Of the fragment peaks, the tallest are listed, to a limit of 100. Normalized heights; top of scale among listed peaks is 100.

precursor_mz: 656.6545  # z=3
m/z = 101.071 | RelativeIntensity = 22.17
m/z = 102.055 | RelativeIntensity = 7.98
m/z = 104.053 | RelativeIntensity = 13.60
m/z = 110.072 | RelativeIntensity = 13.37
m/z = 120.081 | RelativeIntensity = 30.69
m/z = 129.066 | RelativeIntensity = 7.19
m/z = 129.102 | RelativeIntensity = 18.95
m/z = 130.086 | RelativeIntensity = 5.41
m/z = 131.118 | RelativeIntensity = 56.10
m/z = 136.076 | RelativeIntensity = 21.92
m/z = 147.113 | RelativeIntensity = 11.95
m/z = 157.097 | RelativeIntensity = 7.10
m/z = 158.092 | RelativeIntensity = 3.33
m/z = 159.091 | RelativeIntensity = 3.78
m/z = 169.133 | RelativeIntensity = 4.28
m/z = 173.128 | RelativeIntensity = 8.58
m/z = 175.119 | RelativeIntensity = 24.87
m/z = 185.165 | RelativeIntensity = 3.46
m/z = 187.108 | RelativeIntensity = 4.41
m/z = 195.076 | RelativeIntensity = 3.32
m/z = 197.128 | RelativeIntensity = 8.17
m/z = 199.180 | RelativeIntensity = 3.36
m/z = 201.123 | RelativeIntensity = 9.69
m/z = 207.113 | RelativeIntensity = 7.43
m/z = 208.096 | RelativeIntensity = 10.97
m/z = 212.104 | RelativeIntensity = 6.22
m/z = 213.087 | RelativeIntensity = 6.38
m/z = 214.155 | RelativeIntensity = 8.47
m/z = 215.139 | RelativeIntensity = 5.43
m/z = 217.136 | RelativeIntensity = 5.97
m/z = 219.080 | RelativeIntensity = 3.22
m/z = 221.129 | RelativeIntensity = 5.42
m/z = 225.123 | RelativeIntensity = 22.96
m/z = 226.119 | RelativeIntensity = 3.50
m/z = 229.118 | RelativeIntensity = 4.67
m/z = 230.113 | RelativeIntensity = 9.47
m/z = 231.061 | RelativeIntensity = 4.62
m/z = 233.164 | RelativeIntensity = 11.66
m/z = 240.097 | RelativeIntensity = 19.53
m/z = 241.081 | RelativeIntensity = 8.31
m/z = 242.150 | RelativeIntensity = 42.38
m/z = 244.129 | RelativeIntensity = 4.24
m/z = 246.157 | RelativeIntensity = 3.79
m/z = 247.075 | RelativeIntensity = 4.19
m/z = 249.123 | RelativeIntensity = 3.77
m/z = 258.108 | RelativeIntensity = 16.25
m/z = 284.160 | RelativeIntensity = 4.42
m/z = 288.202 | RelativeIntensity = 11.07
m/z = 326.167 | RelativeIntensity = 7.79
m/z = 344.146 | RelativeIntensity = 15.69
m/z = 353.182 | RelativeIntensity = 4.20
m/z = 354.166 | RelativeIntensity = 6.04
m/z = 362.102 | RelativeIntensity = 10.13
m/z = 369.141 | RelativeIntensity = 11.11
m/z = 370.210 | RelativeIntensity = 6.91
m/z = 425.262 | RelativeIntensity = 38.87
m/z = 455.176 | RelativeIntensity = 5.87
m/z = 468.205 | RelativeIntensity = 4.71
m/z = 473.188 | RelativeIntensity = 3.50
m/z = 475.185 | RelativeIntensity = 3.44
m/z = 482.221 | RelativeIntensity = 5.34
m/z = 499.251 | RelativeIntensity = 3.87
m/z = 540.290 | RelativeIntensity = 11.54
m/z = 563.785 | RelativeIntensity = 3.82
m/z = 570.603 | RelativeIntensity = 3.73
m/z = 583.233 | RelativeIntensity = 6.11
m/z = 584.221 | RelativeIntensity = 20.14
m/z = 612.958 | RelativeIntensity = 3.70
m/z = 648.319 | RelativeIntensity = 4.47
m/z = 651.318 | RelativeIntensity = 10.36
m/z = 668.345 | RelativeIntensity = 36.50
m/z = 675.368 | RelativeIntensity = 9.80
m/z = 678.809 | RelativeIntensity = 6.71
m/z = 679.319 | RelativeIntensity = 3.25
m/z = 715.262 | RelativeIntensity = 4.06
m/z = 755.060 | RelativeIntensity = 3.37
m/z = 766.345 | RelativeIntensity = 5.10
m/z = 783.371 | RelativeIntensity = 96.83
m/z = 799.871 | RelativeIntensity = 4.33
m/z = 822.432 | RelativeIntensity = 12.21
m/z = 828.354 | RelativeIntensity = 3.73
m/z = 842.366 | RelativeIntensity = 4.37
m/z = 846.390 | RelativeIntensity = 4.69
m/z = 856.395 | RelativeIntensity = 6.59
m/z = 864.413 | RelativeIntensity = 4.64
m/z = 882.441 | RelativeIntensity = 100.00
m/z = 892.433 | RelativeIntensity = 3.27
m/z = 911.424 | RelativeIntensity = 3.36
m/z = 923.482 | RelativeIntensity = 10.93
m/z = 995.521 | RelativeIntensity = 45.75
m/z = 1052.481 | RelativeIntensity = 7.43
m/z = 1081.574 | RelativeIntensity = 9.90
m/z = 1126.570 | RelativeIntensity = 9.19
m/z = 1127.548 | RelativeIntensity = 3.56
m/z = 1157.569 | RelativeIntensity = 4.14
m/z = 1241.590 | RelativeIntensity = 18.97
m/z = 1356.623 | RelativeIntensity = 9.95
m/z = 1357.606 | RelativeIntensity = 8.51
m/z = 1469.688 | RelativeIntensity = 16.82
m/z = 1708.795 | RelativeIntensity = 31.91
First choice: LQQELDDMLVDQDHLR 99%
Modifications: none | Chemical formula: C82H134N24O30S | Matched intensity: 62% | Bonds covered: 14 of 15 | Protein's organism: Danio rerio | Observed mass: 1966.942 Da | Residues the ladder does not order: L1-Q2
Matched peaks:
882.441 y7
783.371 y6
995.521 y8
242.150 b2
425.262 y3
668.345 y5
1708.795 y14-H2O
175.119 y1
225.123 b2-NH3
101.071 imm. Q
240.097 internal QE-H2O
1241.590 y10
1469.688 y12
258.108 internal QE
344.146 internal LDD
104.053 imm. M
110.072 imm. H
540.290 y4
288.202 y2
651.318 y5-NH3
362.102 internal DDM
1356.623 y11
201.123 internal LD-CO
230.113 internal QE-CO
1126.570 y9
214.155 a2
102.055 imm. E
326.167 y5-NH3 2+
370.210 b3
678.809 y11 2+
482.221 b4-NH3
766.345 y6-NH3
229.118 internal LD
231.061 internal DD
799.871 y13 2+
353.182 b3-NH3
247.075 internal DM
499.251 b4
563.785 y9 2+
473.188 internal ELDD
475.185 internal LDDM
158.092 y1-NH3
219.080 internal DM-CO

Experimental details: The sample was sourced from Danio rerio. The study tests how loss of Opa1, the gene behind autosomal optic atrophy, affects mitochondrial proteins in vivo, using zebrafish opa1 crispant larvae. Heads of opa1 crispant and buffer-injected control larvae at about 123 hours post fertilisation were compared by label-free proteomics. Sample conditions: material: larval heads. Proteins were proteolysed with trypsin. For these measurements the instrument was Q Exactive. Fragment m/z values are singly charged equivalents where a charge could be assigned, and as recorded otherwise.